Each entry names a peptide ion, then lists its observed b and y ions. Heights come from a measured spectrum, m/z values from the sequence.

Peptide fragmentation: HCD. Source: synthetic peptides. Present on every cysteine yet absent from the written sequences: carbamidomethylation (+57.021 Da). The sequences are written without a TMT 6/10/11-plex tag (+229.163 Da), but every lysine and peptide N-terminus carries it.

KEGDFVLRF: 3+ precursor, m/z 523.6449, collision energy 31
166.086 (15) y1
294.218 (7) b1^2+
322.187 (3) y2
358.739 (22) b2^2+
444.763 (100) b4^2+
518.297 (77) b5^2+
534.340 (17) y4
567.832 (75) b6^2+
624.374 (35) b7^2+
681.408 (57) y5
796.435 (4) y6
853.457 (15) y7
888.519 (5) b4
982.499 (10) y8

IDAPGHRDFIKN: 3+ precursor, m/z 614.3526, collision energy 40
343.254 (22) b1
458.281 (100) b2
488.780 (4) b7^2+
490.319 (19) y2
529.318 (26) b3
546.293 (17) b8^2+
579.833 (5) y7^2+
608.343 (11) y8^2+
619.828 (5) b9^2+
626.371 (12) b4
656.870 (14) y9^2+
676.370 (6) b10^2+
683.393 (28) b5
692.388 (51) y10^2+
749.902 (10) y11^2+
750.471 (13) y4
820.451 (10) b6
865.498 (14) y5

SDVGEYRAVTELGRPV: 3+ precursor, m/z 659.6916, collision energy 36
215.139 (47) y2
317.202 (4) b1
371.240 (2) y3
428.262 (6) y4
432.229 (39) b2
518.767 (18) b7^2+
531.298 (9) b3
541.346 (18) y5
549.325 (2) y10^2+
554.285 (4) b8^2+
588.319 (65) b4
603.819 (4) b9^2+
630.857 (100) y11^2+
654.343 (8) b10^2+
670.388 (8) y6
717.362 (60) b5
718.865 (26) b11^2+
723.889 (8) y13^2+
771.436 (19) y7
773.423 (35) y14^2+
775.407 (7) b12^2+
803.917 (11) b13^2+
830.936 (3) y15^2+
870.504 (9) y8
880.425 (4) b6
941.541 (13) y9

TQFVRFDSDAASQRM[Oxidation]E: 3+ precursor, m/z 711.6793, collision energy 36
331.218 (11) b1
431.261 (21) b5^2+
459.276 (16) b2
562.309 (95) b7^2+
606.345 (26) b3
663.338 (100) b9^2+
698.857 (21) b10^2+
705.413 (16) b4
734.375 (26) b11^2+
777.891 (11) b12^2+
808.362 (11) y7
841.920 (11) b13^2+